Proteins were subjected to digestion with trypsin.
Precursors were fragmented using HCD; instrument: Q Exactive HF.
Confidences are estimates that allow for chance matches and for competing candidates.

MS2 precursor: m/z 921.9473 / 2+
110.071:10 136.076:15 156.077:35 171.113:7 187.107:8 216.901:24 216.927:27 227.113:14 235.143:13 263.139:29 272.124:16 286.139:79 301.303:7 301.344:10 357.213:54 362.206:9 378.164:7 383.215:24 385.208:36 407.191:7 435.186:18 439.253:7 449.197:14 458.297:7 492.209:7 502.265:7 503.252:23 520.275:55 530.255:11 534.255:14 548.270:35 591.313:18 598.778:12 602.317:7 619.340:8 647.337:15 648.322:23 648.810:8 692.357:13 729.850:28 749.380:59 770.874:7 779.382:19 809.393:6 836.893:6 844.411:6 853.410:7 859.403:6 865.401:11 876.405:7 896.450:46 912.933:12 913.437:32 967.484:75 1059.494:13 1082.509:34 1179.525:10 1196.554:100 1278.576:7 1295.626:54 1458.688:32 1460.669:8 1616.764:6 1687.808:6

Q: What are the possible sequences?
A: {"LGDVYVNDAFGTAHRAH": "99%"}

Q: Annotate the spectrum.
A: 110.071 [imm H], 136.076 [imm Y], 156.077 [y1], 171.113 [b2], 227.113 [y2], 235.143 [internal-VY-CO], 263.139 [internal-VY], 272.124 [internal-GDV], 286.139 [b3], 357.213 [a4], 362.206 [internal-VYV], 378.164 [internal-DVY], 383.215 [y3], 385.208 [b4], 435.186 [internal-GDVY], 492.209 [internal-YVND], 502.265 [y4-H2O], 503.252 [y4-NH3], 520.275 [y4], 530.255 [b5-H2O], 548.270 [b5], 591.313 [y5], 598.778 [y11^2], 619.340 [a6], 647.337 [b6], 648.322 [y12^2], 692.357 [y6], 729.850 [y13^2], 749.380 [y7], 770.874 [y14-NH3^2], 779.382 [y14^2], 836.893 [y15^2], 844.411 [b16^2], 865.401 [y16^2], 876.405 [b8], 896.450 [y8], 912.933 [precursor-H2O^2], 913.437 [precursor-NH3^2], 967.484 [y9], 1082.509 [y10], 1179.525 [y11-NH3], 1196.554 [y11], 1295.626 [y12], 1458.688 [y13], 1460.669 [b14], 1616.764 [b15], 1687.808 [b16]

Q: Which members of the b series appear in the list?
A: b2, b3, b4, b5, b6, b8, b14, b15 and b16.

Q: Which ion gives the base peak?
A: That peak, m/z 1196.554, is y11: the last 11 residues (NDAFGTAHRAH), charge 1+.